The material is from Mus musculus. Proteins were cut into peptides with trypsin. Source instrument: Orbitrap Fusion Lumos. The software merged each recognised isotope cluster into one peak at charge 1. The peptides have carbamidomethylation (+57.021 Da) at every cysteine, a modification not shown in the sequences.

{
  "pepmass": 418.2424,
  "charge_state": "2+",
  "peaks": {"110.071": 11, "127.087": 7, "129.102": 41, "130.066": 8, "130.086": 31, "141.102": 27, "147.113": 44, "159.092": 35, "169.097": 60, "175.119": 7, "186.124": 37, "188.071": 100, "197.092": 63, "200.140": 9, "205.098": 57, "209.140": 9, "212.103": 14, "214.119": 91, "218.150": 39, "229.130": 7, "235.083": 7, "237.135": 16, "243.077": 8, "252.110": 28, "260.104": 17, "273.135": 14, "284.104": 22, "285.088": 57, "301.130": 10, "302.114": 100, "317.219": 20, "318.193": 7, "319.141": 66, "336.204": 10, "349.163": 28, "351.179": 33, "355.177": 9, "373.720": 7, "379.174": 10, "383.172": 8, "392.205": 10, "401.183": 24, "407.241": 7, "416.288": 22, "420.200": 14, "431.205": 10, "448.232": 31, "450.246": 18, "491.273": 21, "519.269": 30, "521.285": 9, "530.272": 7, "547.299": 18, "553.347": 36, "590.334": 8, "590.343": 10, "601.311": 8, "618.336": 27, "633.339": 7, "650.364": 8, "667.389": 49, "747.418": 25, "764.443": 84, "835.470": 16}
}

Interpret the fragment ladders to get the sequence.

The precursor at m/z 418.2424 with charge 2+ has a neutral mass of 834.470 Da.

Reading the y ions from the C-terminus, with water plus a proton (19.018) as the start:
y1 147.113: +128.095 = K
y2 218.150: +71.037 = A
y3 317.219: +99.069 = V
y4 416.288: +99.069 = V
y5 553.347: +137.059 = H
y6 667.389: +114.042 = N
y7 764.443: +97.054 = P
Delta (MH+ - last y): 71.03 = A

b ions in order from the N-terminus, measured from a proton (1.007):
b2 169.097: +168.090 = a gap, perhaps A + P
b4 420.200: +251.103 = a gap, perhaps H + N
b5 519.269: +99.069 = V
b6 618.336: +99.067 = V
Final b -> MH+ less water: 199.13 = a gap, perhaps A + K

Match = APNHVVAK, mass (calc.) = 834.471 Da.

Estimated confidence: firm
Annotated peaks: 147.113 [y1], 218.150 [y2], 317.219 [y3], 416.288 [y4], 553.347 [y5], 667.389 [y6], 764.443 [y7], 169.097 [b2], 420.200 [b4], 519.269 [b5], 618.336 [b6], 129.102 [y1-H2O], 130.086 [y1-NH3], 200.140 [y2-H2O], 650.364 [y6-NH3], 747.418 [y7-NH3], 601.311 [b6-NH3], 141.102 [a2], 392.205 [a4], 491.273 [a5], 590.343 [a6], 336.204 [int. HVV], 349.163 [int. PNH], 351.179 [int. NHV], 407.241 [int. HVVA], 448.232 [int. PNHV], 450.246 [int. NHVV], 547.299 [int. PNHVV], 110.071 [Imm-H]